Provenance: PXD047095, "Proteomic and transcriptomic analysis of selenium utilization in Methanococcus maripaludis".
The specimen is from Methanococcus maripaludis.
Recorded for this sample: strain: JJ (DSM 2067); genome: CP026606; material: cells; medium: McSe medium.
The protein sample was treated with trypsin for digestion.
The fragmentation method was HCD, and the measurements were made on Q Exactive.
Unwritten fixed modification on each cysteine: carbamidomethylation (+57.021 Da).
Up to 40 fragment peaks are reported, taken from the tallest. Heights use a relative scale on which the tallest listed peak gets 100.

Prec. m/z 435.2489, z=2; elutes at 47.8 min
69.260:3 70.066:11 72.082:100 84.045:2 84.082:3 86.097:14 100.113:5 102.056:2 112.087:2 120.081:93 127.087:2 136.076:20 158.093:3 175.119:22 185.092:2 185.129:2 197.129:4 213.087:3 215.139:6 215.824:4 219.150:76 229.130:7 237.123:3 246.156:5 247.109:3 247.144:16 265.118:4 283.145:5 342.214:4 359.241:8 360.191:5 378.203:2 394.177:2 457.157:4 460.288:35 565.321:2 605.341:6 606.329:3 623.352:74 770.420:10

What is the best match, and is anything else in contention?
VFYTIAR (99%)

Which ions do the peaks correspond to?
72.08: imm. V; 86.10: imm. L/I; 112.09: imm. R-NH3; 120.08: imm. F; 136.08: imm. Y; 158.09: y1-NH3; 175.12: y1; 185.13: internal IA; 197.13: internal TI-H2O; 215.14: internal TI; 219.15: a2; 237.12: internal YT-CO; 246.16: y2; 247.11: internal YT-H2O; 247.14: b2; 265.12: internal YT; 342.21: y3-NH3; 359.24: y3; 360.19: internal YTI-H2O; 378.20: internal YTI; 460.29: y4; 605.34: y5-H2O; 606.33: b5-H2O; 623.35: y5; 770.42: y6